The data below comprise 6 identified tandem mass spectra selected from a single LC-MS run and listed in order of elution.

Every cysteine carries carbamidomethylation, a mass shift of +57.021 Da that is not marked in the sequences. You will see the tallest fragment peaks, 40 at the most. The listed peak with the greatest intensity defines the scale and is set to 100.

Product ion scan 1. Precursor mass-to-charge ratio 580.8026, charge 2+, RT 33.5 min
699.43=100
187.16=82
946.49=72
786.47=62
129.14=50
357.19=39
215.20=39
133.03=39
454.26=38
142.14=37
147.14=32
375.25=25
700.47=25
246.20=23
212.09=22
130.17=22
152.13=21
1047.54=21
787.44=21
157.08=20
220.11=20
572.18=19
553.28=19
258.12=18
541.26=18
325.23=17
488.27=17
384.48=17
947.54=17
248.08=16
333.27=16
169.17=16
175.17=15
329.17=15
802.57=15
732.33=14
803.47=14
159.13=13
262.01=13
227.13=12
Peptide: LTCSPNIEVK (very strong)
Formula: C49H85N13O17S
Monoisotopic mass: 1159.5907 Da
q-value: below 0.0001
Organism: Mycolicibacterium smegmatis
Measured neutral mass: 1159.591 Da
Order taken from the database: P5-N6, I7-E8
Peaks accounted for: 129.14 -> y1-18, 147.14 -> y1, 187.16 -> a2, 215.20 -> b2, 246.20 -> y2, 357.19 -> b3-18, 375.25 -> y3 or b3, 488.27 -> y4, 541.26 -> b5-18, 699.43 -> y6, 700.47 -> y6+i, 786.47 -> y7, 787.44 -> y7+i, 946.49 -> y8, 947.54 -> y8+i, 1047.54 -> y9

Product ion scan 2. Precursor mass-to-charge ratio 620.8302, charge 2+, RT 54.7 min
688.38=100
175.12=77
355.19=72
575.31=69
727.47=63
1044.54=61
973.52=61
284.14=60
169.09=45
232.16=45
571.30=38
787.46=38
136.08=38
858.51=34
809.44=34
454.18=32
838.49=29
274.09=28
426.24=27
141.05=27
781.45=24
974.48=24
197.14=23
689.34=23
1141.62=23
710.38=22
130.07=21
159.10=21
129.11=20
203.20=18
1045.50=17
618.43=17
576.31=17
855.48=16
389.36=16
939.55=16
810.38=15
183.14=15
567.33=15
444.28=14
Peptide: VPADAVLGEVDR (very strong)
Formula: C53H89N15O19
Monoisotopic mass: 1239.6459 Da
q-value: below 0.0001
Organism: Mycolicibacterium smegmatis
Measured neutral mass: 1239.646 Da
Order taken from the database: G8-E9, V10-D11
Peaks accounted for: 169.09 -> a2, 175.12 -> y1, 197.14 -> b2, 355.19 -> a4, 389.36 -> y3, 426.24 -> a5, 454.18 -> b5, 571.30 -> y11^2, 575.31 -> y5, 576.31 -> y5+i, 688.38 -> y6, 689.34 -> y6+i, 787.46 -> y7, 858.51 -> y8, 973.52 -> y9, 974.48 -> y9+i, 1044.54 -> y10, 1045.50 -> y10+i, 1141.62 -> y11

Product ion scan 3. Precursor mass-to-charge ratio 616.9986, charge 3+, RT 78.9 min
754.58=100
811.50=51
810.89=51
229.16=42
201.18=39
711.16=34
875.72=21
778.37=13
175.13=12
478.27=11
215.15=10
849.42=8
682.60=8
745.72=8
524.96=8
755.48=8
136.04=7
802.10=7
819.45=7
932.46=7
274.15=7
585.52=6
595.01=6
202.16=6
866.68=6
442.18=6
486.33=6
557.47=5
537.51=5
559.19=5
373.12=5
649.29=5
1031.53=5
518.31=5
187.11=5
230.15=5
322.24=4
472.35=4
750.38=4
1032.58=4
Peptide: VEISGESVVLAATDRFR (very strong)
Formula: C80H133N23O27
Monoisotopic mass: 1847.9741 Da
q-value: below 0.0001
Organism: Mycolicibacterium smegmatis
Measured neutral mass: 1847.974 Da
Order taken from the database: E6-V8, V9-D14
Peaks accounted for: 175.13 -> y1, 201.18 -> a2, 215.15 -> b4^2, 229.16 -> b2, 322.24 -> y2, 478.27 -> y3, 486.33 -> b5, 524.96 -> y9^2, 682.60 -> y12^2, 711.16 -> y13^2, 754.58 -> y14^2, 802.10 -> y15-18^2, 810.89 -> y15^2, 819.45 -> y7-17, 875.72 -> y16^2, 932.46 -> y8-17, 1031.53 -> y9-17, 1032.58 -> y9-17+i

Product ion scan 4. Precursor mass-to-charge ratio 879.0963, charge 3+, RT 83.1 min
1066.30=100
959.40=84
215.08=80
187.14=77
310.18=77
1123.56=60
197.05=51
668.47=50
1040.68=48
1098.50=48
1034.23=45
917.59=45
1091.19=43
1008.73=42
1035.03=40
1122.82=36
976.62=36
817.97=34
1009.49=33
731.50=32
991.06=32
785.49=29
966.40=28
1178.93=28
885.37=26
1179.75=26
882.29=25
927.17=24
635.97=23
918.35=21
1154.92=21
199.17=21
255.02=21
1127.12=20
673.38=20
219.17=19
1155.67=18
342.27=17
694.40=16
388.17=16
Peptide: LTILDVM(+15.99)AEAIDRPDEM(+15.99)SPYAPR (strong)
Formula: C113H183N29O39S2
Monoisotopic mass: 2634.2669 Da
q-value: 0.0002
Organism: Mycolicibacterium smegmatis
Measured neutral mass: 2634.267 Da
Order taken from the database: L1-T2, L4-D5, E9-D15, E16-R23
Peaks accounted for: 187.14 -> a2, 197.05 -> b2-18, 215.08 -> b2, 255.02 -> y2-17, 310.18 -> b3-18, 673.38 -> y6-17, 694.40 -> y18^3, 882.29 -> y15^2, 917.59 -> y16^2, 966.40 -> y8, 991.06 -> y17^2, 1040.68 -> y18^2, 1154.92 -> y20^2

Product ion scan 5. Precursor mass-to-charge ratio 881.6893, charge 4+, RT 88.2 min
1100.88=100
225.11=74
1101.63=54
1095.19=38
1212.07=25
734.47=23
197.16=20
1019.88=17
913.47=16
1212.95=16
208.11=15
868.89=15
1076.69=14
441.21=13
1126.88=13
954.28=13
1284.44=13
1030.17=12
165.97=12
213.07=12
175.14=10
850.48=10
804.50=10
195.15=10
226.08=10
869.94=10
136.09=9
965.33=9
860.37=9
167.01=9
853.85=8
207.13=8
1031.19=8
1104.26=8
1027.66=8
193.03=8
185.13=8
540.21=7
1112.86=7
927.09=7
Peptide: SHPDLDVNSHGLTLWDLDREFKVDGFAGVQR (strong)
Formula: C156H235N45O49
Monoisotopic mass: 3522.7280 Da
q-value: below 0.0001
Organism: Mycolicibacterium smegmatis
Measured neutral mass: 3522.728 Da
Order taken from the database: S1-H2, P3-D4, L5-D6, V7-S9, G11-L12, T13-L14, W15-D16, L17-F21, K22-D24, G25-Q30
Peaks accounted for: 175.14 -> y1, 197.16 -> a2, 207.13 -> b2-18, 225.11 -> b2, 441.21 -> y4-18, 734.47 -> y7, 850.48 -> a8, 860.37 -> b8-18 or y15-18^2, 868.89 -> y15^2, 954.28 -> y25^3, 965.33 -> b9, 1019.88 -> y17^2, 1030.17 -> y27^3, 1076.69 -> y10, 1100.88 -> y29^3, 1126.88 -> y19^2, 1212.07 -> y21^2

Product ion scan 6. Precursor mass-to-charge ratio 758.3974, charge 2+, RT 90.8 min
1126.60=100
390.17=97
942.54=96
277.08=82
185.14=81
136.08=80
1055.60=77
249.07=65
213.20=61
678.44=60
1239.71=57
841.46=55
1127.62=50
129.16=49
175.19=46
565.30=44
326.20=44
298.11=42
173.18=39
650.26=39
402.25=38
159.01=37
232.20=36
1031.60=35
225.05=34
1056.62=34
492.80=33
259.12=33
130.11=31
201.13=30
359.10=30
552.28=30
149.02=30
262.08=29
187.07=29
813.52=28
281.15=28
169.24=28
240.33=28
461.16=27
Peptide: M(+15.99)EIALTYIYGIGR (very strong)
Formula: C69H110N16O20S
Monoisotopic mass: 1514.7803 Da
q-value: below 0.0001
Organism: Mycolicibacterium smegmatis
Measured neutral mass: 1514.780 Da
Order taken from the database: M1-E2, G10-I11
Peaks accounted for: 136.08 -> imm Y, 175.19 -> y1, 232.20 -> y2, 249.07 -> a2, 259.12 -> b2-18, 277.08 -> b2, 390.17 -> b3, 402.25 -> y4, 461.16 -> b4, 565.30 -> y5, 678.44 -> y6, 841.46 -> y7, 942.54 -> y8, 1055.60 -> y9, 1056.62 -> y9+i, 1126.60 -> y10, 1127.62 -> y10+i, 1239.71 -> y11

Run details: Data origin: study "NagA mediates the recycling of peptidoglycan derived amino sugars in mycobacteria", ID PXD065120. Biological source: Mycolicibacterium smegmatis. Conditions of this sample: material: whole cells; medium: Middlebrook 7H9; time: mid-exponential phase (OD600 0.8); genotype: nagA deletion mutant. The proteins underwent trypsin digestion. Run on Orbitrap Fusion. MS2 resolution: low (0.5 m/z tolerance).